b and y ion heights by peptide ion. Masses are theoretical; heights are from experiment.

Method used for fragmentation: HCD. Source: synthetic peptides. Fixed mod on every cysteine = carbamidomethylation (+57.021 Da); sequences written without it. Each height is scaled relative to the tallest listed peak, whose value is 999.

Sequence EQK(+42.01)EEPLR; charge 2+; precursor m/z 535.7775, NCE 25
[
385.256	999 (y3);
643.341	769 (y5);
514.298	589 (y4);
813.446	490 (y6);
407.227	470 (y6²⁺);
175.119	170 (y1);
258.108	90 (b2);
471.256	50 (y7²⁺);
428.214	40 (b3);
288.203	30 (y2)
]

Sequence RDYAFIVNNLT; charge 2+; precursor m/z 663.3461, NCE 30
[
766.388	999 (b6);
865.457	679 (b7);
1093.542	669 (b9);
653.304	539 (b5);
547.275	440 (b9²⁺);
979.500	360 (b8);
603.817	330 (b10²⁺);
433.232	150 (b7²⁺);
233.150	120 (y2);
506.236	120 (b4);
383.698	110 (b6²⁺);
490.253	70 (b8²⁺);
120.066	50 (y1);
272.135	30 (b2);
327.156	20 (b5²⁺);
347.193	20 (y3);
435.199	20 (b3);
461.235	20 (y4);
560.304	20 (y5);
1206.627	20 (b10);
820.456	10 (y7)
]

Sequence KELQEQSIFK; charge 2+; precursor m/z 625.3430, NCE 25
[
1121.584	999 (y9);
294.181	666 (y2);
992.541	666 (y8);
956.505	333 (b8);
1103.573	333 (b9)
]

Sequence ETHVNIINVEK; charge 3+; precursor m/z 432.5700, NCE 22
[
489.267	999 (y4);
694.352	300 (b6);
602.351	260 (y5);
581.268	120 (b5);
276.155	80 (y2);
375.224	80 (y3);
301.679	60 (y5²⁺);
147.113	30 (y1);
347.680	30 (b6²⁺);
245.137	20 (y4²⁺);
358.221	20 (y6²⁺);
583.830	20 (y10²⁺);
715.435	20 (y6);
404.222	10 (b7²⁺);
467.225	10 (b4)
]

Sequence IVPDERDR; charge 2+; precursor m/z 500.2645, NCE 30
[
394.188	999 (y6²⁺);
288.148	290 (y4²⁺);
787.369	240 (y6);
175.119	190 (y1);
443.723	130 (y7²⁺);
213.160	100 (b2);
825.410	70 (b7);
575.290	40 (y4);
446.247	10 (y3);
690.317	10 (y5)
]

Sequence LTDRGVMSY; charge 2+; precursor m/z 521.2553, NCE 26
[
773.397	999 (b7);
269.113	799 (y2);
860.429	599 (b8);
182.081	549 (y1);
642.357	330 (b6);
827.372	200 (y7);
928.419	180 (y8);
400.154	100 (y3);
430.718	80 (b8²⁺);
215.139	70 (b2);
712.345	30 (y6);
387.202	20 (b7²⁺);
486.267	20 (b4);
543.289	20 (b5)
]

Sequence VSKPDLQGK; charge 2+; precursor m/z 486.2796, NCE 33
[
657.357	999 (y6);
187.108	290 (b2);
393.229	130 (y7²⁺);
445.277	130 (y4);
872.484	120 (y8);
147.113	110 (y1);
204.134	80 (y2);
436.745	70 (y8²⁺);
332.193	60 (y3);
329.182	50 (y6²⁺);
384.716	50 (b7²⁺);
560.304	50 (y5);
768.425	20 (b7);
527.282	10 (b5)
]